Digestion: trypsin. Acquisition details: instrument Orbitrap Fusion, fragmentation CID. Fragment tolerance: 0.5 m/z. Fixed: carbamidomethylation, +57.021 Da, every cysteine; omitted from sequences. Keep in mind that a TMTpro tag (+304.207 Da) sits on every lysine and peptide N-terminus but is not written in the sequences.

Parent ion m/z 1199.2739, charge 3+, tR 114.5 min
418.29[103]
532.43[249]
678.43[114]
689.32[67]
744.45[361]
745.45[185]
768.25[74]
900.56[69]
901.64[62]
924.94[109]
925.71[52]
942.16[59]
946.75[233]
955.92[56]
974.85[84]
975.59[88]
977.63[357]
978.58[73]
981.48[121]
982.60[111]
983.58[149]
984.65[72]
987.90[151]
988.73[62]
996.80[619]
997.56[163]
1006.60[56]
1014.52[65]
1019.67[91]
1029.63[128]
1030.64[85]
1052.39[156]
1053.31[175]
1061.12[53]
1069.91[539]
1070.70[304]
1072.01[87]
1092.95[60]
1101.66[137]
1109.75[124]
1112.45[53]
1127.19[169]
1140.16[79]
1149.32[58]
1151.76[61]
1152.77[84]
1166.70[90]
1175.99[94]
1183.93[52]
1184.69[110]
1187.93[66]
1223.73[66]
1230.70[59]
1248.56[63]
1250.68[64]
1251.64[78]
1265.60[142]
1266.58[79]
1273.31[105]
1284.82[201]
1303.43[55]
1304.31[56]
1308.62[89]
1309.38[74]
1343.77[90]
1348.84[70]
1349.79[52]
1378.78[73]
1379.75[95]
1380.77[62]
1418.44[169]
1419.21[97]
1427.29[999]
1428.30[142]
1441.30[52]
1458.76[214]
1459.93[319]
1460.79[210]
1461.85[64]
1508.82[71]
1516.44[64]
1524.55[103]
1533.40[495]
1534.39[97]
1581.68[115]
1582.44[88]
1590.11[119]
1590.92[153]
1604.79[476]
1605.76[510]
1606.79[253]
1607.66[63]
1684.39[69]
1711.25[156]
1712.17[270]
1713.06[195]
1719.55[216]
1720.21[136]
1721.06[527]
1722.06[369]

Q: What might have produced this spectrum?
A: LNPDGVETVNDTKPELNVASSEGGEMER
Confidence: almost certain, 99%

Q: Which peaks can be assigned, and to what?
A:
y6+	678.43
y9+	981.48
y10+	1052.39
y12+	1265.60
y13+	1378.78
y15+	1604.79
y17++	1069.91
y18++	1127.19
y22++	1348.84
y27++	1590.11
b1+	418.29
b2+	532.43
b4+	744.45
b6+	900.56
b7+	1029.63
b10+	1343.77
b11+	1458.76
b13++	996.80
b15++	1109.75
b19++	1308.62
b22++	1459.93
b25++	1581.68
b27++	1711.25
y12-NH3+	1248.56
b4+ iso1	745.45
b7+ iso1	1030.64
y12+ iso1	1266.58
y15+ iso1	1605.76

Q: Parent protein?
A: Microtubule-actin cross-linking factor 1, isoforms 6/7 (MACF1, O94854), residues 772 to 799.

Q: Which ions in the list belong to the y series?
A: y6, y9, y10, y12, y13, y15, y17, y18, y22 and y27.